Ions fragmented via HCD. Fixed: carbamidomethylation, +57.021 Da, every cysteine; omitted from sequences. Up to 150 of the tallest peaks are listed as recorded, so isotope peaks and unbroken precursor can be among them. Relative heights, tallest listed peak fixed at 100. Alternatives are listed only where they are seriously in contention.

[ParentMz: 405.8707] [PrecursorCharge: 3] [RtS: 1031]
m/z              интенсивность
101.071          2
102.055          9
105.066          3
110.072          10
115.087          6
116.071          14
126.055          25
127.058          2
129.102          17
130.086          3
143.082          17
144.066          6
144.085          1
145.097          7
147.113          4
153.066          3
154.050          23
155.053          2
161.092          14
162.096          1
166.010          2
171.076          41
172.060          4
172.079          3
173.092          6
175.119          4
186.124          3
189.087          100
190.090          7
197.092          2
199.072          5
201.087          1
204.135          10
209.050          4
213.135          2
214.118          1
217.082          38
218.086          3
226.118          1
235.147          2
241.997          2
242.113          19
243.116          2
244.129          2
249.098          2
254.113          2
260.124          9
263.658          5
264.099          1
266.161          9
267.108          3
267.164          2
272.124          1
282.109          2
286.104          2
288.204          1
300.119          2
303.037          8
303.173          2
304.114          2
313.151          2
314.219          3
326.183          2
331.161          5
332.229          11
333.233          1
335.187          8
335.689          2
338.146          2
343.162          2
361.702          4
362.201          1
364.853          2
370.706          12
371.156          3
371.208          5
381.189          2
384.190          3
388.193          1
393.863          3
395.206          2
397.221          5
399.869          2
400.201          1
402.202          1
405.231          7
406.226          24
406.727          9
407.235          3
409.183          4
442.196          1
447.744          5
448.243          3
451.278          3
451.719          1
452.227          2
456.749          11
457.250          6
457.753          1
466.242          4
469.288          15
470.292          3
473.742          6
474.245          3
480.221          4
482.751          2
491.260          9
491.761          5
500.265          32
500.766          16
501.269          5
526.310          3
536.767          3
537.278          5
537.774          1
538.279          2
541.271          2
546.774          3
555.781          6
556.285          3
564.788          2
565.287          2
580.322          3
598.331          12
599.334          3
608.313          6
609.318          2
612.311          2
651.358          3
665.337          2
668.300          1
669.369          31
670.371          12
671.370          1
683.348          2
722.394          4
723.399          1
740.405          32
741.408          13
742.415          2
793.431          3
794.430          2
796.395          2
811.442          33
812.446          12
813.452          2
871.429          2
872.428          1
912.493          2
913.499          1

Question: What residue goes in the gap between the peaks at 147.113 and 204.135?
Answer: Delta = 57.022; match: glycine (G) (residue mass 57.021).

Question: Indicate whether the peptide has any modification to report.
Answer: Modifications to report: none.

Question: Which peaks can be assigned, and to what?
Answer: 147.113 [y(1) +K], 204.135 [y(2) +G], 332.229 [y(3) +K], 469.288 [y(4) +H], 235.147 [y(4)^2], 598.331 [y(5) +E], 669.369 [y(6) +A], 335.187 [y(6)^2], 740.405 [y(7) +A], 370.706 [y(7)^2], 811.442 [y(8) +A], 912.493 [y(9) +T], 456.749 [y(9)^2], 500.265 [y(10)^2 +S], 564.788 [y(11)^2 +E], 217.082 [b(2) +SE], 304.114 [b(3) +S], 129.102 [y(1)-H2O], 130.086 [y(1)-NH3], 186.124 [y(2)-H2O], 314.219 [y(3)-H2O], 451.278 [y(4)-H2O], 580.322 [y(5)-H2O], 651.358 [y(6)-H2O], 326.183 [y(6)-H2O^2], 722.394 [y(7)-H2O], 361.702 [y(7)-H2O^2], 793.431 [y(8)-H2O], 397.221 [y(8)-H2O^2], 447.744 [y(9)-H2O^2], 491.260 [y(10)-H2O^2], 555.781 [y(11)-H2O^2], 199.072 [b(2)-H2O], 286.104 [b(3)-H2O], 189.087 [a(2)], 399.869 [prec-H2O^3], 115.087 [internal-AA-CO], 143.082 [internal-AA], 145.097 [internal-TA-CO], 173.092 [internal-TA], 201.087 [internal-AE], 214.118 [internal-AAA], 226.118 [internal-TAA-H2O], 242.113 [internal-STA-H2O], 244.129 [internal-TAA], 249.098 [internal-EH-H2O], 254.113 [internal-AAE-H2O], 260.124 [internal-STA], 266.161 [internal-HK], 267.108 [internal-EH], 272.124 [internal-AAE], 331.161 [internal-STAA], 338.146 [internal-AEH], 343.162 [internal-AAAE], 395.206 [internal-EHK], 409.183 [internal-AAEH], 452.227 [internal-EHKG], 466.242 [internal-AEHK], 102.055 [immonium E], 110.072 [immonium H], 144.085 [internal-AA M+1], 190.090 [a(2) M+1], 218.086 [b(2) M+1], 243.116 [internal-STA-H2O M+1], 267.164 [internal-HK M+1], 333.233 [y(3) M+1], 335.689 [y(6)^2 M+1], 362.201 [y(7)-H2O^2 M+1], 371.208 [y(7)^2 M+1], 400.201 [prec-H2O^3 M+1], 448.243 [y(9)-H2O^2 M+1], 457.250 [y(9)^2 M+1], 457.753 [y(9)^2 M+2], 470.292 [y(4) M+1], 491.761 [y(10)-H2O^2 M+1], 500.766 [y(10)^2 M+1], 501.269 [y(10)^2 M+2], 556.285 [y(11)-H2O^2 M+1], 565.287 [y(11)^2 M+1], 599.334 [y(5) M+1], 670.371 [y(6) M+1], 671.370 [y(6) M+2], 723.399 [y(7)-H2O M+1], 741.408 [y(7) M+1], 742.415 [y(7) M+2], 794.430 [y(8)-H2O M+1], 812.446 [y(8) M+1], 813.452 [y(8) M+2], 913.499 [y(9) M+1]

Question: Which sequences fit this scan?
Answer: SESTAAAEHKGK, confident, 99%

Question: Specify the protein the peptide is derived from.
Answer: Phosphoenolpyruvate carboxykinase [GTP], mitochondrial (PCK2, Q16822), residues 480 to 491.

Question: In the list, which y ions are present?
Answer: y1, y2, y3, y4, y5, y6, y7, y8, y9, y10 and y11.

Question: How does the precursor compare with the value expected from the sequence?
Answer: The calculated m/z equals 405.8703; accordingly, the error equals +0.9 ppm.